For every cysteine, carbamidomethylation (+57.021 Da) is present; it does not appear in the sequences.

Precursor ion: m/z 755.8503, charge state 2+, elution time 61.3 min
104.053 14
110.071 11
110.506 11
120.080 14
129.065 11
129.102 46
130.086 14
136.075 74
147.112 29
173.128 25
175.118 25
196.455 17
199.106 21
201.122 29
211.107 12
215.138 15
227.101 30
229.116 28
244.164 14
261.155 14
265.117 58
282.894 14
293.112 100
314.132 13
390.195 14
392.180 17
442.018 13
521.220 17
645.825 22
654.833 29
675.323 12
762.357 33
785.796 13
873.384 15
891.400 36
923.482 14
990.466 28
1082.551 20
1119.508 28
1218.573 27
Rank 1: YEVEVESGLDENK, 0.99
Modifications: none
Matched intensity: 65%
Backbone bonds with an ion: 9 of 12
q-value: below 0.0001
Observed mass: 1509.686 Da
Fragment matches: 147.112 y1, 261.155 y2, 390.195 y3, 675.323 y6, 762.357 y7, 891.400 y8, 990.466 y9, 1119.508 y10, 1218.573 y11, 293.112 b2, 392.180 b3, 521.220 b4, 129.102 y1-H2O, 130.086 y1-NH3, 873.384 y8-H2O, 265.117 a2, 201.122 EV-CO internal, 211.107 EV-H2O internal, 229.116 EV internal, 136.075 imm Y

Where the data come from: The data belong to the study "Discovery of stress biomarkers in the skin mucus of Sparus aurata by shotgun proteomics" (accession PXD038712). This one is from Sparus aurata. Sample details: material: skin mucus; treatment: hypoxia. The digestion used trypsin. These spectra were measured on Q Exactive.